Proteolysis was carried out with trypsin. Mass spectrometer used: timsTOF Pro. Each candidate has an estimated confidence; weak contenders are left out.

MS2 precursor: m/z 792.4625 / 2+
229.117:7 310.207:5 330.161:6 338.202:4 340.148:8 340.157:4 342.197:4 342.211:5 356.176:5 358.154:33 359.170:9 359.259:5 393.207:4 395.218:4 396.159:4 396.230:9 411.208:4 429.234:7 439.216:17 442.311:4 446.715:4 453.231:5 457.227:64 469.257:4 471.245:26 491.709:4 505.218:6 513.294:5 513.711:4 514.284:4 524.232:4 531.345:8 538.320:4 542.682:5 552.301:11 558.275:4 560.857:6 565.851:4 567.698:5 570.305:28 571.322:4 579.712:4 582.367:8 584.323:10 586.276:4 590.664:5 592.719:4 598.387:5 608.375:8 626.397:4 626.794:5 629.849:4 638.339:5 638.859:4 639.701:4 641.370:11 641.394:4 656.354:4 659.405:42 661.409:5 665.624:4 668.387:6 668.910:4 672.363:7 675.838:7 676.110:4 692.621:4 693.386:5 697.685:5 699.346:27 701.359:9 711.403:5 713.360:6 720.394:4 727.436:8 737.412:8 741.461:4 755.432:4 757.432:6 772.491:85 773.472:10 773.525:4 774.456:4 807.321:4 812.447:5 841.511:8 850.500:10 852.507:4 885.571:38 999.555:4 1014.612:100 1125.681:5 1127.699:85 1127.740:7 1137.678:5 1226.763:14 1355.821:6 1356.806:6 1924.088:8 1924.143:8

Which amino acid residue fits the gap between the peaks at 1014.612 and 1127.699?
Spacing 113.087 -> leucine or isoleucine (L/I), residue mass 113.084.

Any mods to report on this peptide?
None.

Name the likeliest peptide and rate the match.
EVEVIEIIQATVIK, probability 0.99

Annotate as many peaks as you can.
b2 (229.117), a3 (330.161), b3-H2O (340.148), b3 (358.154), y3 (359.259), a4 (429.234), b4-H2O (439.216), b4 (457.227), EVIE internal (471.245), y5 (531.345), b5-H2O (552.301), b5 (570.305), y6-H2O (641.394), y6 (659.405), b6 (699.346), y7 (772.491), b7 (812.447), y8 (885.571), y9 (1014.612), y10 (1127.699), y11 (1226.763), y12 (1355.821)